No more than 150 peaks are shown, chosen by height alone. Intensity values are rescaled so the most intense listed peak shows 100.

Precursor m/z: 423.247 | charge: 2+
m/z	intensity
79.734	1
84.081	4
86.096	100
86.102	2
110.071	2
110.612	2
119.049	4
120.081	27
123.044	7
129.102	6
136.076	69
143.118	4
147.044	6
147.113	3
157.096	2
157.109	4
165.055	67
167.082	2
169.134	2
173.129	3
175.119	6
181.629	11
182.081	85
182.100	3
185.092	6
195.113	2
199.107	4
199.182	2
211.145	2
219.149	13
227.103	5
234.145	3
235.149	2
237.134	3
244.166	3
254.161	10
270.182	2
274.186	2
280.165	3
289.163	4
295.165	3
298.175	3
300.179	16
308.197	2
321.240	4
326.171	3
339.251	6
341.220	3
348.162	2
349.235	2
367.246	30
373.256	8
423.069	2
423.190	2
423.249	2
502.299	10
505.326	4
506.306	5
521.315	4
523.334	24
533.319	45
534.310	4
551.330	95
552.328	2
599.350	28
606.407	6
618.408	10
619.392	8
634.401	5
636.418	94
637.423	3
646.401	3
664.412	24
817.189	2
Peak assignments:
  86.10 imm(L/I)
  136.08 imm(Y)
  157.10 int. PS-CO
  167.08 int. PS-H2O
  182.08 y1
  185.09 int. PS
  211.15 int. PI
  237.13 b2-NH3
  254.16 b2
  280.17 int. IPS-H2O
  295.17 y2
  298.18 int. IPS
  308.20 int. PIP
  339.25 a3
  349.24 b3-H2O
  367.25 b3
  423.25 p 2+
  523.33 a5
  533.32 b5-H2O
  551.33 b5
  552.33 b5 M+1
  636.42 a6
  637.42 a6 M+1
  646.40 b6-H2O
  664.41 b6
Likeliest peptide: RPIPSIY
ID confidence: fairly confident, 85%
Alternative assignments: another sequence or form - doubtful, 15%
PTMs: none | Molecular formula: C40H64N10O10 | Calculated mass: 844.4807 Da | Intensity explained: 65% | Cleavages seen: 4 of 6 | Precursor neutral mass: 844.479 Da | Peptide ends: one end was not made by the enzyme | Residues whose order the peaks leave open: R1-P2, P4-S5

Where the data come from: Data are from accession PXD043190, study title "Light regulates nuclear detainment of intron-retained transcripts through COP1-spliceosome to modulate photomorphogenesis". The sample derives from Arabidopsis thaliana. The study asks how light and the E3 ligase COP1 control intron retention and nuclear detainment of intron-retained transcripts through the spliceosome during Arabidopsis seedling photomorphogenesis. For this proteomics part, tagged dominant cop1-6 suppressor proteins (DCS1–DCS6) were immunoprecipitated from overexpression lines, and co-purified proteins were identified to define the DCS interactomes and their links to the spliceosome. Sample details: genotype: DCS1 overexpression (YFP tag); treatment: immunoprecipitation bait DCS1 (YFP tag). Digest: trypsin. Tandem mass spectra were obtained on Orbitrap Fusion by means of HCD fragmentation.